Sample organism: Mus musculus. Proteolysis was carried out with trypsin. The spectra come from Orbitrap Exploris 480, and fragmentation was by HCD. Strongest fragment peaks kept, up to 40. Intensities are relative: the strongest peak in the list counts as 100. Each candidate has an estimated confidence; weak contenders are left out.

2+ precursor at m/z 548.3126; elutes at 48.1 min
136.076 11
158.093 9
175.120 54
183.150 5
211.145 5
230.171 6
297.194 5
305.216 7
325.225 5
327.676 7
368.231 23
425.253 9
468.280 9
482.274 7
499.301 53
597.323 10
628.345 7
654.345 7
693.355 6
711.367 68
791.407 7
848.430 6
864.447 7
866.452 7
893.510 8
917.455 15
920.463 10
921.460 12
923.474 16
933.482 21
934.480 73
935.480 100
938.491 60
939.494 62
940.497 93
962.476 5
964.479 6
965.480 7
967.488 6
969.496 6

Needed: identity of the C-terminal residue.
R (arginine).

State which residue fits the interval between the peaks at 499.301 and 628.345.
The peaks are 129.044 apart, matching glutamate (E) with residue mass 129.043.

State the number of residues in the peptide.
7 residues.

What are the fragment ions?
y1 175.120, y5 499.301, y6 628.345, b1 468.280, b2 597.323, b3 654.345, b4 711.367, y1-NH3 158.093, y3-NH3 368.231, y4-NH3 425.253, y5-NH3 482.274, b4-H2O 693.355, Imm-Y 136.076, cleaved tag 305.216

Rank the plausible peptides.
{"(+304.21)-YEGGPLR": "99%"}